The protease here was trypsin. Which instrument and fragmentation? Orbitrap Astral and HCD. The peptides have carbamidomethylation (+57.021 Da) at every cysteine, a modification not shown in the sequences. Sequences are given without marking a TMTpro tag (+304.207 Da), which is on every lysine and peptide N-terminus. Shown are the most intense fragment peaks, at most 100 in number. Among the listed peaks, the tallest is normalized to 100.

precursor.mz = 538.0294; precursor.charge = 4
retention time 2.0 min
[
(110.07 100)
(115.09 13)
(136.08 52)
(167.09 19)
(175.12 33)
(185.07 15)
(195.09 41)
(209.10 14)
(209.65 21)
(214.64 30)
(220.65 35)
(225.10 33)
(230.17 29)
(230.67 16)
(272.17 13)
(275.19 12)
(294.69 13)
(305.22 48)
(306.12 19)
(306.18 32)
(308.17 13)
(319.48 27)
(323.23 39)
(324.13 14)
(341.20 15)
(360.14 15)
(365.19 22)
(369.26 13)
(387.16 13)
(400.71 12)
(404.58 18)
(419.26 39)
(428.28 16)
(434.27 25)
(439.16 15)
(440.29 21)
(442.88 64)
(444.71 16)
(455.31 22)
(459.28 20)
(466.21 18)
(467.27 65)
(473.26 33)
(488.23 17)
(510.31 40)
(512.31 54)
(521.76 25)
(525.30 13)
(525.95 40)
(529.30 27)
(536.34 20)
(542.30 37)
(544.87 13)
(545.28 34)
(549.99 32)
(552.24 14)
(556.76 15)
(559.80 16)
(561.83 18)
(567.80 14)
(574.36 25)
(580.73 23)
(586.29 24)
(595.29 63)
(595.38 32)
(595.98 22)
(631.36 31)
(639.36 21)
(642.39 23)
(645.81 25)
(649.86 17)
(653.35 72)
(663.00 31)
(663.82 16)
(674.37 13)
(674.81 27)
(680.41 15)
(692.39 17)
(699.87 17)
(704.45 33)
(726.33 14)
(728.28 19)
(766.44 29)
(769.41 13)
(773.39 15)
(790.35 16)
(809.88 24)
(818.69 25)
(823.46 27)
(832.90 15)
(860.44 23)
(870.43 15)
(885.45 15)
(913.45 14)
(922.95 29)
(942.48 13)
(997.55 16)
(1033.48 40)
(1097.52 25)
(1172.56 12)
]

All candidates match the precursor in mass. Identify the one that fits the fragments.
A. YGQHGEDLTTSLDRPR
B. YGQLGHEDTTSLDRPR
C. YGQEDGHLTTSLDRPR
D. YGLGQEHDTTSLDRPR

It's B: YGQLGHEDTTSLDRPR.

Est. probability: 99%
Peak assignments: y1 = 175.12 | y2 = 272.17 | y3 = 428.28 | y3 2+ = 214.64 | y8 2+ = 473.26 | y10 2+ = 595.29 | y11 2+ = 663.82 | y11 3+ = 442.88 | b2 = 525.30 | b3 = 653.35 | b4 = 766.44 | b5 = 823.46 | b7 2+ = 545.28 | y5-NH3 = 639.36 | y9-H2O 2+ = 521.76 | y10-NH3 = 1172.56 | y10-H2O 2+ = 586.29 | y15-NH3 2+ = 832.90 | a1 = 440.29 | internal GHE-H2O = 306.12 | internal LGH = 308.17 | internal GHE = 324.13 | internal GHED = 439.16 | imm H = 110.07 | imm Y = 136.08